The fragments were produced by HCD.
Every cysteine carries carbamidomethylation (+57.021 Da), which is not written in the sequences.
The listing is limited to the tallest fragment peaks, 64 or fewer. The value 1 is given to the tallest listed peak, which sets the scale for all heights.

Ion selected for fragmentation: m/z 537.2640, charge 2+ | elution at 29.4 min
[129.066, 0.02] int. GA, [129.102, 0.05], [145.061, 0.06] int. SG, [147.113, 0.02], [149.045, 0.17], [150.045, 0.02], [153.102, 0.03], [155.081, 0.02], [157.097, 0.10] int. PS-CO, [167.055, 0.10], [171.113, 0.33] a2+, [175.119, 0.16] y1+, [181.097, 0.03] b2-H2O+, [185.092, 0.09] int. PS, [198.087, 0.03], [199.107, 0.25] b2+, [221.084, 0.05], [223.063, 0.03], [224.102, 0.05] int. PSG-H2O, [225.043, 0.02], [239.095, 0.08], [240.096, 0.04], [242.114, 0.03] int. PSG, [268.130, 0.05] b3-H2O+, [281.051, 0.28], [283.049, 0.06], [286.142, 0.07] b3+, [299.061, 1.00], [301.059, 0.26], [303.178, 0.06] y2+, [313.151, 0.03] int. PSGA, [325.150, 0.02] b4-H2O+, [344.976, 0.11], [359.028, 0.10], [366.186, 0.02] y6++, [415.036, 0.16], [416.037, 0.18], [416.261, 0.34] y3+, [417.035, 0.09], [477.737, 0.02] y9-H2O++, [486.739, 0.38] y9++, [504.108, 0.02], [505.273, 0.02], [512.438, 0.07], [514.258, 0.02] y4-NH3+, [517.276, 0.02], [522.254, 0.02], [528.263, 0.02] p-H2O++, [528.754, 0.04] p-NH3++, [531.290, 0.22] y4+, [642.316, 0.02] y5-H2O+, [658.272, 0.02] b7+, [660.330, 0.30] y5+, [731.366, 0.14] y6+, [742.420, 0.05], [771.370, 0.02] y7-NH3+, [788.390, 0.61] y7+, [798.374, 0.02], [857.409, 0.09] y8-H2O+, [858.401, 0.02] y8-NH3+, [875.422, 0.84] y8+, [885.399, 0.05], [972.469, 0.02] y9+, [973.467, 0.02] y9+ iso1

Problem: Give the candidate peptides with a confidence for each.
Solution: TPSGAEDLQR
P(correct): 99%

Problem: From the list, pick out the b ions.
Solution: b2, b3 and b7.

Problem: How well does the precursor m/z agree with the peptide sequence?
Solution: Against the calculated m/z of 537.2647, the error is -1.4 ppm.

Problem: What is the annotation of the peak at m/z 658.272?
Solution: The ion observed at m/z 658.272 is b7+. It represents the first 7 residues (TPSGAED), charge 1+.